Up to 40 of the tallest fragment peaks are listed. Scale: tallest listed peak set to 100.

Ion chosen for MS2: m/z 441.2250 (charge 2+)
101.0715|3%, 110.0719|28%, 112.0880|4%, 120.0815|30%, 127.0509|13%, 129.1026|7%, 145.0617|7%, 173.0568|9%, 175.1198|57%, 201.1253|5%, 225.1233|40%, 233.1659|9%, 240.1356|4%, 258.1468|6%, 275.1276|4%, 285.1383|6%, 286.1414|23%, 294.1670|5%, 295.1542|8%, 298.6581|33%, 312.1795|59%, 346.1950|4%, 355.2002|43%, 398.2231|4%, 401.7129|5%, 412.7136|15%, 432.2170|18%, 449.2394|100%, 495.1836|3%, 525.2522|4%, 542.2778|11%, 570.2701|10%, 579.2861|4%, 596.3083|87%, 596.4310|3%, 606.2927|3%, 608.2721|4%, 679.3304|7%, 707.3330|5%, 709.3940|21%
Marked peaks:
175.1198 y1
312.1795 y2
449.2394 y3
596.3083 y4
298.6581 y4^2+
709.3940 y5
355.2002 y5^2+
412.7136 y6^2+
173.0568 b2
286.1414 b3
570.2701 b5
707.3330 b6
294.1670 y2-H2O
295.1542 y2-NH3
579.2861 y4-NH3
145.0617 a2
258.1468 a3
542.2778 a5
679.3304 a6
432.2170 precursor-H2O^2+
275.1276 HH internal
285.1383 FH internal
398.2231 LFH internal
110.0719 Imm-H
112.0880 Imm-R-NH3
120.0815 Imm-F
Peptide call: GDLFHHR 99%
Mods: none
Elemental formula: C39H56N14O10
Calculated monoisotopic mass: 880.4304 Da
Share of listed intensity explained: 85%
Backbone bonds with an ion: 6 of 6
Protein match: SAM-dependent methyltransferase (C3Y92_20415, A0A4P6HVT1)
Residues the ladder does not order: none

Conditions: Recorded for this sample: material: cells; genotype: wild type; treatment: electron donor: ethanol; dose: 20 mM; medium: sulfate basal medium with cobalt and vitamin B12; time: mid-exponential phase. Digestion enzyme: trypsin. The mass spectrometer used was Orbitrap Exploris 480, with HCD as the fragmentation method.